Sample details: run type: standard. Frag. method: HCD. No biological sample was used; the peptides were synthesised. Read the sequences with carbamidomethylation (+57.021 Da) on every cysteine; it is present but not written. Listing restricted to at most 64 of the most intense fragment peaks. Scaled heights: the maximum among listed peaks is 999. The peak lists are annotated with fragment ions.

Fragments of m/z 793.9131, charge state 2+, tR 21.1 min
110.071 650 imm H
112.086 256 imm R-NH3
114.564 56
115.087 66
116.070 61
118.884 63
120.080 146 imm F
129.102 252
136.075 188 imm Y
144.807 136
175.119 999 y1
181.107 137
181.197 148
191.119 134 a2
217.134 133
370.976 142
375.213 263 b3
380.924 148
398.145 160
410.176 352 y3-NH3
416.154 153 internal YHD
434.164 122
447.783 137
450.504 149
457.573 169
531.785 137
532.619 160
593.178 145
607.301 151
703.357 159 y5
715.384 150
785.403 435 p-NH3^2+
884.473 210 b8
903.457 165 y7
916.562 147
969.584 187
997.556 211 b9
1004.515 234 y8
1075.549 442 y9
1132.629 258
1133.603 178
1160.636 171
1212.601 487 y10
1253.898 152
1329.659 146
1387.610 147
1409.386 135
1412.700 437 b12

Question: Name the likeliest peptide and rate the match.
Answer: {"AFRHATSLIYHDR": "firm, 99%"}

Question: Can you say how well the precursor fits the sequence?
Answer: The theoretical value, m/z 793.9130, yields a relative error of +0.2 ppm.

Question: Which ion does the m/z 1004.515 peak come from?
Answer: You are looking at y8 at m/z 1004.515, which corresponds to the last 8 residues (TSLIYHDR), charge 1+.

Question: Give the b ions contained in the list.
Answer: b3, b8, b9 and b12.